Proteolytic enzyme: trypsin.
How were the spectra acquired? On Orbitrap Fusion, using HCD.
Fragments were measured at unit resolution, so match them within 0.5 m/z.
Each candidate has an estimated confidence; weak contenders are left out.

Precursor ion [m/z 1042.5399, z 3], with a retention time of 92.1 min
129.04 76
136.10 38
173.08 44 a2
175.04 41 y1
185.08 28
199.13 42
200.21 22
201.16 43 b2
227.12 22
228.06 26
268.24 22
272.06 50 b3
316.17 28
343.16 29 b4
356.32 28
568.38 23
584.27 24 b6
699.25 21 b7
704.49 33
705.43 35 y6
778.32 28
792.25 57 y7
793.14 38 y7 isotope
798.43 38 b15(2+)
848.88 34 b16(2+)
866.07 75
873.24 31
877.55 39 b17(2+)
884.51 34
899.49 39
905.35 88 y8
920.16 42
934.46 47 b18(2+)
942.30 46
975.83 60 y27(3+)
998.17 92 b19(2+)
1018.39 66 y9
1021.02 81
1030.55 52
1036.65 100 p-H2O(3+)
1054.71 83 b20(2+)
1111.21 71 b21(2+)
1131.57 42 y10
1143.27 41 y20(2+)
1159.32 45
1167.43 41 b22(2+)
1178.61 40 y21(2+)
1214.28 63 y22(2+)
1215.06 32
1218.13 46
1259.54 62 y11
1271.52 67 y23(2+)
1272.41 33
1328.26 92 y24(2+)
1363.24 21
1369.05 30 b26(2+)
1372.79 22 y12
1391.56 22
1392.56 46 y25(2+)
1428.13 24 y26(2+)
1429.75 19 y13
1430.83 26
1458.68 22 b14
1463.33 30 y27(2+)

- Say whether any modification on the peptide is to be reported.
  No, none to report.

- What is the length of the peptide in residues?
  29 residues in total.

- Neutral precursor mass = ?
  The m/z less the proton mass (1.00728), all multiplied by 3, is 3124.598 Da.

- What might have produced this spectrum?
    SLAAQLDAAFRQGEHTGIQLILSGEESQR | confident, 99%

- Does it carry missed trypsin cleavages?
  No cut occurred after R11, so the count is 1.